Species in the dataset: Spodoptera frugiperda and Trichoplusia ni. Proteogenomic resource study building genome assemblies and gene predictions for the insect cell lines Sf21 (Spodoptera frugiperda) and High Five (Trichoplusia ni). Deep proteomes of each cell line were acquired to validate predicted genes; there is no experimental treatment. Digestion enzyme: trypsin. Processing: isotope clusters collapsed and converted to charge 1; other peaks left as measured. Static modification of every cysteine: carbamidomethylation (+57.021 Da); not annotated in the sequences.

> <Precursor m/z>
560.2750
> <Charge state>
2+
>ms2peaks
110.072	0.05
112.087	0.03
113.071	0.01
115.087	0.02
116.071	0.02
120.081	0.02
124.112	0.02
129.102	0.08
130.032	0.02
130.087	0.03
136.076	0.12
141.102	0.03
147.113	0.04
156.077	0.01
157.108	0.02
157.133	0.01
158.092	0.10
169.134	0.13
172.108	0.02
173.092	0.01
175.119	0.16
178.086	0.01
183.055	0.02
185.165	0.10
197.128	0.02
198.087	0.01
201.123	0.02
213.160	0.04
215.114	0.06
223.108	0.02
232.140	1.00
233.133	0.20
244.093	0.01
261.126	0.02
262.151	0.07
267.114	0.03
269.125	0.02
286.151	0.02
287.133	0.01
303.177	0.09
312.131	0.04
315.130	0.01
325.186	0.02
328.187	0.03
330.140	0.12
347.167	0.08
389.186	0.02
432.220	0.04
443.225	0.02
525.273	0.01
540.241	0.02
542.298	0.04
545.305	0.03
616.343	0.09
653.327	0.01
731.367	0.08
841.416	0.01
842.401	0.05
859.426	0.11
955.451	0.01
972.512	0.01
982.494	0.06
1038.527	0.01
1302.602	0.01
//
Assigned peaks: y1 +R at 175.119; y2 +Q at 303.177; y3 +E at 432.220; y4 +I at 545.305; y5 +A at 616.343; y6 +D at 731.367; y7 +Q at 859.426; y8 +I at 972.512; b2 +M(+15.99)I at 261.126; b3 +Q at 389.186; y1-H2O at 157.108; y1-NH3 at 158.092; y2-NH3 at 286.151; y7-H2O at 841.416; y7-NH3 at 842.401; b2-CH4SO at 197.128; b3-CH4SO at 325.186; a2 at 233.133; internal-QDA at 315.130; imm R-NH3 at 112.087
Candidates: {"M(+15.99)IQDAIEQR": "high, 99%"}
Molecular formula: C45H78N14O17S
Mass error: -3.2 ppm
Share of listed intensity explained: 31%
Backbone bonds with an ion: 8 of 8
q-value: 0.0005
Neutral mass: 1118.535 Da
Order not fixed by the main ion series: none